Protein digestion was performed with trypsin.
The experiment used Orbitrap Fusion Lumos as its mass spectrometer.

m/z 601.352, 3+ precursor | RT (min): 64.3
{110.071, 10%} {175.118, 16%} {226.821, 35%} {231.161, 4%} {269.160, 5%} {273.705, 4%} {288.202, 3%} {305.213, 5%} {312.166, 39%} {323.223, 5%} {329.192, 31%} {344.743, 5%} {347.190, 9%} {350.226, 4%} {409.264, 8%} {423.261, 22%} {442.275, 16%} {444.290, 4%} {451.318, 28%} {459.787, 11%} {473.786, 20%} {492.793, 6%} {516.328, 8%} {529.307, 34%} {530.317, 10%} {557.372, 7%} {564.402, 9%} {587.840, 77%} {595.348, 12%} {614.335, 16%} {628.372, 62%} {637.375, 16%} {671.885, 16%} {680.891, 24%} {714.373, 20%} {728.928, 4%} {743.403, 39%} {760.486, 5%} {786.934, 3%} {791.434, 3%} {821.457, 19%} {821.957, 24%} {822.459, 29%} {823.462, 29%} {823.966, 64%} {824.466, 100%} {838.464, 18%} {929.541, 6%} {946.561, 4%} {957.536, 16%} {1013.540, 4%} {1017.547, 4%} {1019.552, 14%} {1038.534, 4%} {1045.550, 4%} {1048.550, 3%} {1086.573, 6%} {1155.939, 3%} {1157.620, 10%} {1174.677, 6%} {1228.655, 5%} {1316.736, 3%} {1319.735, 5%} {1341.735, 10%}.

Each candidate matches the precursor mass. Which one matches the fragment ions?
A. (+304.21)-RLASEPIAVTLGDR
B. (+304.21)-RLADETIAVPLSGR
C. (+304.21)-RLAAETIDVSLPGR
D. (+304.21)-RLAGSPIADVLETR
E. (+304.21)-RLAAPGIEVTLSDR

Answer C: (+304.21)-RLAAETIDVSLPGR. The counts of b and y ions that match are 6 for A, 11 for B, 20 for C, 6 for D and 7 for E.

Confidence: 0.99
Fragment annotation: 175.118 = y1; 231.161 = b1 2+; 305.213 = cleaved tag; 312.166 = y3-NH3; 323.223 = b3 2+; 329.192 = y3; 350.226 = b4-NH3 2+; 423.261 = b5 2+; 442.275 = y4; 473.786 = b6 2+; 529.307 = y5; 557.372 = b2-NH3; 587.840 = b8 2+; 595.348 = parent-H2O 3+; 628.372 = y6; 637.375 = b9 2+; 671.885 = b10-H2O 2+; 680.891 = b10 2+; 728.928 = b11-NH3 2+; 743.403 = y7; 929.541 = b6-NH3; 946.561 = b6; 957.536 = y9; 1086.573 = y10; 1157.620 = y11; 1174.677 = b8; 1228.655 = y12; 1341.735 = y13